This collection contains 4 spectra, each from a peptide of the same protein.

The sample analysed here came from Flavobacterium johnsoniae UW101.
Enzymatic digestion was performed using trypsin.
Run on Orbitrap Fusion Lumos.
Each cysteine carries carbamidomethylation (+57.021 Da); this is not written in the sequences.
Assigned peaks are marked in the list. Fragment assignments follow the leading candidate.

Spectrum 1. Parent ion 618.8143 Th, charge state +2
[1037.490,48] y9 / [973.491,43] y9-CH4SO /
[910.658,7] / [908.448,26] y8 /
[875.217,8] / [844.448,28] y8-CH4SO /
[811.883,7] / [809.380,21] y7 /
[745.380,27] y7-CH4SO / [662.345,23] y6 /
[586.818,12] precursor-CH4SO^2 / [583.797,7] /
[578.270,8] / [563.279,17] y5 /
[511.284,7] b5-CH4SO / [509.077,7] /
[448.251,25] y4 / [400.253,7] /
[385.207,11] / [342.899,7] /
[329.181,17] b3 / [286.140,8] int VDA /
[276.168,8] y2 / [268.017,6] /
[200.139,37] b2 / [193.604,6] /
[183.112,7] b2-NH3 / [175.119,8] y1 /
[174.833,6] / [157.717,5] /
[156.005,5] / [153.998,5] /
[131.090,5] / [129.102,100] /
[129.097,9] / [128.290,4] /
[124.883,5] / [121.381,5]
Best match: AKEVM(+15.99)VDATTR [secure]

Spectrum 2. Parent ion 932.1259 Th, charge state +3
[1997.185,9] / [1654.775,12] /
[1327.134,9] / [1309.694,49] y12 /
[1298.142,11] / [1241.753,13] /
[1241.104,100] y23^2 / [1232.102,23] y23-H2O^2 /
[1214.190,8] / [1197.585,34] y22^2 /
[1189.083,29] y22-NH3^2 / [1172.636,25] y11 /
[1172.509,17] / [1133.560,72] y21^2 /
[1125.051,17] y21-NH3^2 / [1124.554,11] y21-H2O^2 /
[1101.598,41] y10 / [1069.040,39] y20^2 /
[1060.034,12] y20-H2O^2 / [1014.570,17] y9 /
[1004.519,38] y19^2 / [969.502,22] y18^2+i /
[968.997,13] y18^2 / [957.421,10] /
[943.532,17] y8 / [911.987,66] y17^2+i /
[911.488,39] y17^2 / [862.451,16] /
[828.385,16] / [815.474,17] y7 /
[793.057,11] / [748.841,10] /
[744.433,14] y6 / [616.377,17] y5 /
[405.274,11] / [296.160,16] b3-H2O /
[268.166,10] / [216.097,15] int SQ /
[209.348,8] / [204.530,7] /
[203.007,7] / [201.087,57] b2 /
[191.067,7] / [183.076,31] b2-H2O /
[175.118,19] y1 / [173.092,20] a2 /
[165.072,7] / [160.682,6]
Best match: EAISQEEADVARADHASAQAQSQLIR [secure]

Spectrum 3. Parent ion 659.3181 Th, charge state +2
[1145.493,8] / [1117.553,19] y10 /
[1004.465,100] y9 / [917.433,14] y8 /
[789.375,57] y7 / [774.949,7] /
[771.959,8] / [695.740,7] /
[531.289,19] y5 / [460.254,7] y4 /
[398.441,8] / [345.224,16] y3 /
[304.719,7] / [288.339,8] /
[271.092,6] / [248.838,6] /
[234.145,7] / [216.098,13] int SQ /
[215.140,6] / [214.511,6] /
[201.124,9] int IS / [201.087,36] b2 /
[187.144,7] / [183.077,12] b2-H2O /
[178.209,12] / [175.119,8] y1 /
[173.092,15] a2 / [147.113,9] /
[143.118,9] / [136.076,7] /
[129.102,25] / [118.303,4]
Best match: EAISQEEADVAR [secure]

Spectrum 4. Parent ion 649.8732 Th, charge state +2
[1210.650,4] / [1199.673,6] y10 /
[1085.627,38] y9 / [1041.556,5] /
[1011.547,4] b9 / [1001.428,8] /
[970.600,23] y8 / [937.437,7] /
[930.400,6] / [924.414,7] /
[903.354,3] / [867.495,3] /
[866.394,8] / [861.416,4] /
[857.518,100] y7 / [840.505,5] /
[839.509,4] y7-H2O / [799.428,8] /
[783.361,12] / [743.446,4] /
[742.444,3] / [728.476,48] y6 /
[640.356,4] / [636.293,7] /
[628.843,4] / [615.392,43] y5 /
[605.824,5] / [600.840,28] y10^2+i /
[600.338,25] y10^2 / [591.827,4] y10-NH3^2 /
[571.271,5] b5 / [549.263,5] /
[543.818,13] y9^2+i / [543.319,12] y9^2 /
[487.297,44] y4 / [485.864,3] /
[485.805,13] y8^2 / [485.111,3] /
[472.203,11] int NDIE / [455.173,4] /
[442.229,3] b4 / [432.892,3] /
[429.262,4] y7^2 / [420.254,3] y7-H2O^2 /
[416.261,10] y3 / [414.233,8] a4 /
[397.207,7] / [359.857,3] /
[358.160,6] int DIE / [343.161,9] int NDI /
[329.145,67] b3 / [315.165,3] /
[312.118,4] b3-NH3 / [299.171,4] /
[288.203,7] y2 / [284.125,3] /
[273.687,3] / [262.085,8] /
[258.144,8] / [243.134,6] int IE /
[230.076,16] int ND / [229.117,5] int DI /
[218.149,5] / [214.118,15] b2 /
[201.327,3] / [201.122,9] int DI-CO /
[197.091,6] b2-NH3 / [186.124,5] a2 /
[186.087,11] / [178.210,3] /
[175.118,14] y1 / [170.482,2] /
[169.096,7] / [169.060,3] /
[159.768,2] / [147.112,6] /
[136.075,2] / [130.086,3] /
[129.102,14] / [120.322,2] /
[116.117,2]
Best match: VNDIELKAQLR [secure]

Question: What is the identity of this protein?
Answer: Efflux transporter, RND family, MFP subunit (Fjoh_2939, A5FFQ8).

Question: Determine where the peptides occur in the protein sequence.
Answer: VNDIELKAQLR (101-111), EAISQEEADVAR (134-145), EAISQEEADVARADHASAQAQSQLIR (134-159), AKEVMVDATTR (306-316).

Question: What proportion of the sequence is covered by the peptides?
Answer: Sequence coverage: 48/352 residues, 14%.